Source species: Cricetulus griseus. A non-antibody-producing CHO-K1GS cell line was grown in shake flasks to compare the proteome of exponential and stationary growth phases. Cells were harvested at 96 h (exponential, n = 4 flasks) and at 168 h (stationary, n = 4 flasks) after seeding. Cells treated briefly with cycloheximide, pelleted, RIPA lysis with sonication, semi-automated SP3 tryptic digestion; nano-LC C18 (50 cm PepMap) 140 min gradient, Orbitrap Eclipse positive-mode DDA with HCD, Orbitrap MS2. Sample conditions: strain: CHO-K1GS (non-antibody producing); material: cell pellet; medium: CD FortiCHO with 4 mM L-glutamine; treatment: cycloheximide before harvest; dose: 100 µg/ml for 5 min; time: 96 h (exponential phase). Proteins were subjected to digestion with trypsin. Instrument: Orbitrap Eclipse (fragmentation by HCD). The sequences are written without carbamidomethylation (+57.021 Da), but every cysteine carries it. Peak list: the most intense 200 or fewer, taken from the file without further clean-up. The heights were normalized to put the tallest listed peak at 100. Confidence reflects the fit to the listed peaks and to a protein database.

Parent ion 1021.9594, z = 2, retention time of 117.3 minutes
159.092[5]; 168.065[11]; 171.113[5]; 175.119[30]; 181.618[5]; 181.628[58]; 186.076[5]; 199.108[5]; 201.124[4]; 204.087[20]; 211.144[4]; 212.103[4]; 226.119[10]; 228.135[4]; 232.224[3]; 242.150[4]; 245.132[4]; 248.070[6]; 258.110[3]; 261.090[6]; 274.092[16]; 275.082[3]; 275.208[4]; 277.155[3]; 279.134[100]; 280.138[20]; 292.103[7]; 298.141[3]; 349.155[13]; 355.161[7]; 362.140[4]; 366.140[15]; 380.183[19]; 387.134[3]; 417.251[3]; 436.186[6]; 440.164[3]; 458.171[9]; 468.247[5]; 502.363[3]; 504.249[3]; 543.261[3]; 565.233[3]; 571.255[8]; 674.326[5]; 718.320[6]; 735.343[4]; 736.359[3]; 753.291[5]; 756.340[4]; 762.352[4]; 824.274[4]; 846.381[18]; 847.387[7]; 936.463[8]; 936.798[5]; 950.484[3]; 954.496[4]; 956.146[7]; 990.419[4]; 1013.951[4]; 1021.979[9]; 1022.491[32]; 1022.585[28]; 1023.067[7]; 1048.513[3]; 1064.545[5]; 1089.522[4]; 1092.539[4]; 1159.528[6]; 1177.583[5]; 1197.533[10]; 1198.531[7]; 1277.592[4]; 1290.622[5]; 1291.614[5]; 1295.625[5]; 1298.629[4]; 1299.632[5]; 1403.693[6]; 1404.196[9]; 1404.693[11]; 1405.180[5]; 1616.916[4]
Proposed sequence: CPEALFQPSFLGMESCGI
Chance of being right: 99%
Chemical formula: C89H135N21O28S3
Calculated mass: 2041.8948 Da
Mass error: +4.6 ppm
Explained intensity: 17%
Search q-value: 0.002
Termini: one end was not made by the enzyme
Ion assignments: y_3 = 349.16, y_4 = 436.19, y_5 = 565.23, y_7 = 753.29, y_11 = 1197.53, b_3 = 387.13, b_4 = 458.17, b_5 = 571.26, b_6 = 718.32, b_7 = 846.38, b_11 = 1290.62, y_2-H2O = 171.11, b_4-H2O = 440.16, b_10-H2O = 1159.53, a_5 = 543.26, b_7+i = 847.39, y_11+i = 1198.53, b_11+i = 1291.61